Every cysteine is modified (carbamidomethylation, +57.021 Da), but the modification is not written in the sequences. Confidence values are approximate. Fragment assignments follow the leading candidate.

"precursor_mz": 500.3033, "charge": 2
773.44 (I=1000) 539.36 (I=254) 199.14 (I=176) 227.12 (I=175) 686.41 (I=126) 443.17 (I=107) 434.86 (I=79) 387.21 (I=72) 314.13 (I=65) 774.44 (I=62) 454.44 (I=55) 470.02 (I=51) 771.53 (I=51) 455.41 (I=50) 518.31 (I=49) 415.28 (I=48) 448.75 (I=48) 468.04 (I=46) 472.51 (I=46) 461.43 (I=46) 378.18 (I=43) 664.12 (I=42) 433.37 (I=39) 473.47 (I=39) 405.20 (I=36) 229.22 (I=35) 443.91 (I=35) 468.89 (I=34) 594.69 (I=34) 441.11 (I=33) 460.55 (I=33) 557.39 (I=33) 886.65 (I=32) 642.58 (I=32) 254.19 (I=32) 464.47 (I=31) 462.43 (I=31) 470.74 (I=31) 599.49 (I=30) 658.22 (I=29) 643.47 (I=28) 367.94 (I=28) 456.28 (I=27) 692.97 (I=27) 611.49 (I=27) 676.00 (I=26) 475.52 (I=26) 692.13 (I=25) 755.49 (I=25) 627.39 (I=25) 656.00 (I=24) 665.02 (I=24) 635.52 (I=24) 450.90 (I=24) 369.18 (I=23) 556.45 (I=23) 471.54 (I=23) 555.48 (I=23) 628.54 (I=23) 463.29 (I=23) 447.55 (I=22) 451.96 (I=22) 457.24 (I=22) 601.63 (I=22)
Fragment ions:
- 229.22: y2 +PL
- 539.36: y5 +GPR
- 686.41: y6 +F
- 773.44: y7 +S
- 227.12: b2 +II
- 314.13: b3 +S
- 518.31: b5 +FG
- 771.53: b7 +PR
- 755.49: y7-H2O
- 443.17: b4-H2O
- 199.14: a2
- 774.44: y7 13C
Best match: IISFGPRPL
Estimated confidence: 99%
Molecular formula: C48H78N12O11
Error: +0.7 ppm
Explained intensity: 55%
Bond coverage: 5 of 8
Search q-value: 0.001
Peptide ends: one end was not made by the enzyme
Order not fixed by the main ion series: P6-R7, P8-L9

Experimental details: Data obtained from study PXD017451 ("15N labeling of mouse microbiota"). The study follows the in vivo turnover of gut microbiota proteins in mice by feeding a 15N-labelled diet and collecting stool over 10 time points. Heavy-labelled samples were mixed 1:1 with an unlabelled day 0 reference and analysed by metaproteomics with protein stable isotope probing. The protease used was trypsin. How were the spectra acquired? On LTQ Orbitrap Elite, using CID. Fragment tolerance: 0.5 m/z.